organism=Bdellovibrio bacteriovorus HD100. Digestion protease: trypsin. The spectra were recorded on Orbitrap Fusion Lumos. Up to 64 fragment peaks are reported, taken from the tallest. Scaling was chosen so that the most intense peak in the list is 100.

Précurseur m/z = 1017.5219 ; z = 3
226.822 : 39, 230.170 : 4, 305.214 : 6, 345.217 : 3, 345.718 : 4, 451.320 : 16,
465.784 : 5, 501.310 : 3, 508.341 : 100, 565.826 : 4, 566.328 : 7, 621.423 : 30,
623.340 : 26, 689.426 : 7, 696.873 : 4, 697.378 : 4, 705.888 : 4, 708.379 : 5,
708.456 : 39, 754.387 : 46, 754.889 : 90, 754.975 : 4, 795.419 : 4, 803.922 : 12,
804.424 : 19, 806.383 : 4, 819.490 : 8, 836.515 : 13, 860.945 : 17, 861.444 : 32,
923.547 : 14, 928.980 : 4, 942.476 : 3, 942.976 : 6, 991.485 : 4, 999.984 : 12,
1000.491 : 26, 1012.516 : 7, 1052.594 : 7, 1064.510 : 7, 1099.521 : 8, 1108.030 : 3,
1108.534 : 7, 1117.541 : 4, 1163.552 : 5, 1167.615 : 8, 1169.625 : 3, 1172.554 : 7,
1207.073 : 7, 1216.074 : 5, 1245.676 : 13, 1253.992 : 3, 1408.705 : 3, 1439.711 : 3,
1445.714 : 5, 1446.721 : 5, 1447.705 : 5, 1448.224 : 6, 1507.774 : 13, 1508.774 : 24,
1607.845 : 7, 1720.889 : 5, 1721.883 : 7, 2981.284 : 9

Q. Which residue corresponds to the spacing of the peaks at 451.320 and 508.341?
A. A difference of 57.021 is observed; it matches glycine (G), residue mass 57.021.

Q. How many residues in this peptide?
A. The peptide has 21 residues.

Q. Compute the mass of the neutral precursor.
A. Neutral mass = 3 × (m/z − 1.00728) = 3049.544 Da.

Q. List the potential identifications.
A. {"[+304.2071]-LRDQLAEDFDVNYDESQSIGK[+304.2071]": "99%"}

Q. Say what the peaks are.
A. 305.214 -> cleaved tag; 345.217 -> b3^2; 451.320 -> y1; 465.784 -> b5^2; 501.310 -> b6^2; 508.341 -> y2; 565.826 -> b7^2; 621.423 -> y3; 623.340 -> b8^2; 689.426 -> b3; 696.873 -> b9^2; 697.378 -> b9^2 M+1; 708.456 -> y4; 754.387 -> b10^2; 803.922 -> b11^2; 804.424 -> b11^2 M+1; 819.490 -> y5-NH3; 836.515 -> y5; 860.945 -> b12^2; 861.444 -> b12^2 M+1; 923.547 -> y6; 942.476 -> b13^2; 942.976 -> b13^2 M+1; 991.485 -> b14-NH3^2; 999.984 -> b14^2; 1000.491 -> b14^2 M+1; 1052.594 -> y7; 1064.510 -> b15^2; 1099.521 -> b16-NH3^2; 1108.030 -> b16^2; 1108.534 -> y17-H2O^2; 1117.541 -> y17^2; 1163.552 -> b17-NH3^2; 1167.615 -> y8; 1245.676 -> b8; 1507.774 -> b10; 1720.889 -> b12; 1721.883 -> b12 M+1

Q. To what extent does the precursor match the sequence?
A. Theoretical m/z = 1017.5236, thus error = -1.7 ppm.

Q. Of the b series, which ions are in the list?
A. b3, b5, b6, b7, b8, b9, b10, b11, b12, b13, b14, b15 and b16.